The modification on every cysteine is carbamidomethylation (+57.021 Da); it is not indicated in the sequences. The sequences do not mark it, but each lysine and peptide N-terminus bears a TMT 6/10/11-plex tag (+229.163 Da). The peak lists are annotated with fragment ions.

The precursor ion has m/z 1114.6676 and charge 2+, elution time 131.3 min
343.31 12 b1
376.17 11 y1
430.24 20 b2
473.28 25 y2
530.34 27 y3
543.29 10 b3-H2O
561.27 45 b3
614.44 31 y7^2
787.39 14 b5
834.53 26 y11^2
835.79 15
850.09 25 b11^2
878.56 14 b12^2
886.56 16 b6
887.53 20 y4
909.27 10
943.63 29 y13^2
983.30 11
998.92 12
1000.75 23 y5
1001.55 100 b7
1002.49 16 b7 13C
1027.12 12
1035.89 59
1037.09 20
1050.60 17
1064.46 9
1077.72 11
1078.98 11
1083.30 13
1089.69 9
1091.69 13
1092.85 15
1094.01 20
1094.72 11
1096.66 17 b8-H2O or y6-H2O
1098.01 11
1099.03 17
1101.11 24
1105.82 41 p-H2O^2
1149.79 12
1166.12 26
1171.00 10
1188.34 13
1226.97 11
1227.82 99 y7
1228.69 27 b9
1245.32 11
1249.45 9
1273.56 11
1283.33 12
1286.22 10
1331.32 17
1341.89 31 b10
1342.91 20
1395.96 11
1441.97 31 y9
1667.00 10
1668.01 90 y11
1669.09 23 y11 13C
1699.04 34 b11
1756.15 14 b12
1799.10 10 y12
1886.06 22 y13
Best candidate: ISMPEVDLNLKGPK, secure, 99%
Modifications: only the fixed ones | Molecular formula: C92[13C]12H177N20[15N]3O27S | Calculated monoisotopic mass: 2227.3219 Da | Precursor mass error: -0.5 ppm | Intensity explained: 64% | Backbone bonds with an ion: 11 of 13 | Protein: Neuroblast differentiation-associated protein AHNAK (AHNAK, Q09666) | Observed mass: 2227.321 Da

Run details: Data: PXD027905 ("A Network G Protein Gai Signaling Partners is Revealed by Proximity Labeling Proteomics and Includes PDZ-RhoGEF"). Sample origin: Homo sapiens. Peptides were produced with trypsin as the protease. MS instrument: Orbitrap Fusion | fragmentation: CID. Expect fragment mass errors of up to 0.5 m/z.